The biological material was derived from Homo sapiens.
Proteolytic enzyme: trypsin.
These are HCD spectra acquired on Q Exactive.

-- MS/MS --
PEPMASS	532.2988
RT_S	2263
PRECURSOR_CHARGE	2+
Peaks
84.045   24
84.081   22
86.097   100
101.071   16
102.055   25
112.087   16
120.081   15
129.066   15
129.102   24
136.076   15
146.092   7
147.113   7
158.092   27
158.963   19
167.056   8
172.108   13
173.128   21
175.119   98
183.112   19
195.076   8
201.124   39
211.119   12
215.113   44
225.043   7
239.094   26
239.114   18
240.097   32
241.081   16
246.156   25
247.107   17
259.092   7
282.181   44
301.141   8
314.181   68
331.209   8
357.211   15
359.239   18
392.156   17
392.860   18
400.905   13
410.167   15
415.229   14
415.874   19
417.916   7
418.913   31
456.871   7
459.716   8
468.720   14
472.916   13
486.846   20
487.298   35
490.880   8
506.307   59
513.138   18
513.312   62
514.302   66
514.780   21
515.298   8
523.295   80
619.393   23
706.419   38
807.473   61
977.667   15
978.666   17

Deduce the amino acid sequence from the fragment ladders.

The 2+ precursor ion, m/z 532.2988, has neutral mass 1062.583 Da.

y ions: C-terminus first, starting mass water plus a proton (19.018):
y1 175.119: +156.101 = R
y2 246.156: +71.037 = A
y3 359.239: +113.083 = L/I
y4 506.307: +147.068 = F
y5 619.393: +113.086 = L/I
y6 706.419: +87.026 = S
y7 807.473: +101.054 = T
MH+ exceeds the last y ion by 256.12, corresponding to a mass that would fit Q + Q

These steps get as far as [256.12]TSLFLAR, leaving the gaps open. Each L may be isoleucine.

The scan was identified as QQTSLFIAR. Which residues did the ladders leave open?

256.12 Da is QQ, whose residues add up to 256.117.
Calculated mass 1062.582 Da; observed 1062.583 Da.

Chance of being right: 99%
Annotated peaks: 84.045 = imm(Q-NH3); 86.097 = imm(L/I); 101.071 = a1; 112.087 = imm(R-NH3); 120.081 = imm(F); 158.092 = y1-NH3; 175.119 = y1; 239.114 = b2-H2O; 240.097 = b2-NH3; 246.156 = y2; 359.239 = y3; 506.307 = y4; 523.295 = precursor-H2O++; 619.393 = y5; 706.419 = y6; 807.473 = y7